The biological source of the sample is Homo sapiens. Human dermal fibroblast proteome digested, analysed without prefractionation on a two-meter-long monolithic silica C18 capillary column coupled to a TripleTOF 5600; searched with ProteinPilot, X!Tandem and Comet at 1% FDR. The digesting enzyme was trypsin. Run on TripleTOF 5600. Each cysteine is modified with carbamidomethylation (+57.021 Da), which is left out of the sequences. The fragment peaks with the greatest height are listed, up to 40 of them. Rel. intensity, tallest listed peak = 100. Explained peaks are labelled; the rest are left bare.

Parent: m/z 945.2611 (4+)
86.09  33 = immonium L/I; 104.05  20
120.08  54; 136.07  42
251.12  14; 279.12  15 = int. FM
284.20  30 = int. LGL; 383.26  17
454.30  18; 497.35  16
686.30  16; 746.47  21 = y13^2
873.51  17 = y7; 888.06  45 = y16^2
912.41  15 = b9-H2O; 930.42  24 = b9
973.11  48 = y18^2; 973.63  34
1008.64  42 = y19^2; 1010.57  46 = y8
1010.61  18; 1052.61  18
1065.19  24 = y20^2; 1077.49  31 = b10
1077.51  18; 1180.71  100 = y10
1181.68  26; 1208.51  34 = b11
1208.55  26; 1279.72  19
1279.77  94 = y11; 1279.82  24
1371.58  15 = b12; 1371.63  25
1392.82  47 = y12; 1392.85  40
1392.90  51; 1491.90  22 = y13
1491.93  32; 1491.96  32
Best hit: EDGLDGETIFMYMFLAGLGLLVIVGLHQLLESRK - very likely, 90%
Molecular formula: C173H277N41O49S2; Precursor error: +7.1 ppm; Explained intensity: 56%; Bond coverage: 14 of 33; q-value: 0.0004; Source protein: Translocon-associated protein subunit alpha (SSR1, P43307); Protein positions: 200-233